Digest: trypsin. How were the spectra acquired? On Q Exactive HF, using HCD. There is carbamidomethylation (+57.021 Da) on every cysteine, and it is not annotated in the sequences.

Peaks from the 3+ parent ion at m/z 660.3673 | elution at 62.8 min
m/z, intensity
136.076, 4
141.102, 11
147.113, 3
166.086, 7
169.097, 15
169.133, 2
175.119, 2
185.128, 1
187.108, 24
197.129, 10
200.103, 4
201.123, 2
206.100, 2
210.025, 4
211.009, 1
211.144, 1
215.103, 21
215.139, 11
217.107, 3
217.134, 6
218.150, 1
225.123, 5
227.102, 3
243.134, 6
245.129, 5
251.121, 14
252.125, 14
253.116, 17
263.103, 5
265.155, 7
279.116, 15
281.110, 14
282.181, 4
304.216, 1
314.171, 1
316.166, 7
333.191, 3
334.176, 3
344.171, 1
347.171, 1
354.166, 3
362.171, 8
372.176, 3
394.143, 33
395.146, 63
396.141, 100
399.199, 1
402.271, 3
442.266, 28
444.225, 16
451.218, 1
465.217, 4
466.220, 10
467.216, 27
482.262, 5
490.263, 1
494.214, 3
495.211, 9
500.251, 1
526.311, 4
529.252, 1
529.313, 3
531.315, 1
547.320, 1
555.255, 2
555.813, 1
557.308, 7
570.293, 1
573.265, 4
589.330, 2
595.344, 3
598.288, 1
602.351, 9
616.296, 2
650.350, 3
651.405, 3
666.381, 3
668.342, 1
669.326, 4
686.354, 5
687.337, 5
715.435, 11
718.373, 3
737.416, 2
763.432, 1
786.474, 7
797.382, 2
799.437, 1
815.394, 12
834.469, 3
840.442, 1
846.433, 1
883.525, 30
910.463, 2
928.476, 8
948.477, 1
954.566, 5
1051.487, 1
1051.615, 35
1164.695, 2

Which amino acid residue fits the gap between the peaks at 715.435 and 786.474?
Taking the difference yields 71.039, in agreement with alanine (A), residue mass 71.037.

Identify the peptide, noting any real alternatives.
EIEPFAQLPAPAIAEIAAK (confident)

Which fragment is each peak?
147.11 → y1
201.12 → y2-17
215.14 → a2
218.15 → y2
225.12 → b2-18
243.13 → b2
282.18 → int. LPA
314.17 → int. IAE
316.17 → int. PFA
347.17 → int. FAQ
354.17 → b3-18
372.18 → b3
402.27 → y4
442.27 → y9^2
444.23 → int. PFAQ
451.22 → b4-18
482.26 → int. PAIAE
526.31 → y11^2
531.32 → y5
557.31 → int. PFAQL
595.34 → int. PAIAEI
598.29 → b5-18
602.35 → y6
616.30 → b5
669.33 → b6-18
687.34 → b6
715.44 → y7
786.47 → y8
797.38 → b7-18
815.39 → b7
883.53 → y9
910.46 → b8-18
928.48 → b8
954.57 → y10
1051.62 → y11
1164.70 → y12

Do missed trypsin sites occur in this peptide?
No site was missed.